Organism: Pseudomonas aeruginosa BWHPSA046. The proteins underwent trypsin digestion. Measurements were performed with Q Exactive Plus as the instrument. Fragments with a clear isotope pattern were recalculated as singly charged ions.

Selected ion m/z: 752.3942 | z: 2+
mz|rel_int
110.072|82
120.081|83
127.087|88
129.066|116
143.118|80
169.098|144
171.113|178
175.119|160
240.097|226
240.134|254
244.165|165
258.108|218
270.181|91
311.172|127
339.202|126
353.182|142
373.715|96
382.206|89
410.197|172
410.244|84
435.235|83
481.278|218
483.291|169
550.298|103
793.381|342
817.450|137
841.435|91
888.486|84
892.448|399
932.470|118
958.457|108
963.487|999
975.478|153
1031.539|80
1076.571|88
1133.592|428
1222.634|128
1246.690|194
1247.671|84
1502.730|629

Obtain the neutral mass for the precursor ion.
The value is 1502.774 Da, the product of (m/z − 1.00728) and 2.

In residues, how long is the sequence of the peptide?
Peptide length = 13 residues.

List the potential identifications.
EQLGIAVEQTPYR
Certainty: 99%
Other candidates: nothing close

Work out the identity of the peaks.
143.118,int. LG-CO
171.113,int. LG
175.119,y1
240.097,b2-H2O
258.108,b2
353.182,b3-H2O
435.235,y3
793.381,y6
892.448,y7
963.487,y8
1076.571,y9
1133.592,y10

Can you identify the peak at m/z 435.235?
m/z 435.235: y3, the last 3 residues (PYR), charge 1+.